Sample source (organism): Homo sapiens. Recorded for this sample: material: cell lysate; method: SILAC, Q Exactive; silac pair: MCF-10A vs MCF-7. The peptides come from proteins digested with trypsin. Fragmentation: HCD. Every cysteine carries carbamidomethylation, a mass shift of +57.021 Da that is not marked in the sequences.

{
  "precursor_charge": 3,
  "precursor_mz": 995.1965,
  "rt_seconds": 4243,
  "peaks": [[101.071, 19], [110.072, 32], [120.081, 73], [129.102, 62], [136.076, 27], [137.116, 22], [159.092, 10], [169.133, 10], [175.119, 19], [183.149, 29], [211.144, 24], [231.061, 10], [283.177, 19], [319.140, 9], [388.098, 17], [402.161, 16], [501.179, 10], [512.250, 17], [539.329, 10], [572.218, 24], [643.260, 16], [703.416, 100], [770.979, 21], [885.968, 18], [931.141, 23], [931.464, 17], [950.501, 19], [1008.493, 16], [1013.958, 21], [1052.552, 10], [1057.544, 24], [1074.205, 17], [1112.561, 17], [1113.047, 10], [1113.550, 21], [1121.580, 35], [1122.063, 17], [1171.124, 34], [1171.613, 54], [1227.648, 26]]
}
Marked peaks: y1 +R 175.119; y12++ 703.416; y15++ +SYD 885.968; y16++ +E 950.501; y18++ +DV 1057.544; y19++ +Q 1121.580; y20++ +V 1171.124; y21++ +L 1227.648; b3 +FGN 319.140; y19-H2O++ 1112.561; y19-NH3++ 1113.047; b5-NH3 512.250; internal PL-CO 183.149; internal PL 211.144; imm. Q 101.071; imm. F 120.081; imm. Y 136.076; y19-NH3++ 13C 1113.550
Best candidate: FGNPLLVQDVESYDPVLNPVLNREVR isolated at M+1
Reliability: fairly high, 90%
Chemical formula: C134H212N36O41
Cleavages seen: 9 of 25
Taxon: Homo sapiens
Observed mass: 2982.568 Da (M+1 peak)
Residues whose order the peaks leave open: F1-N3, P4-L5, D9-V10, S12-D14, P15-V25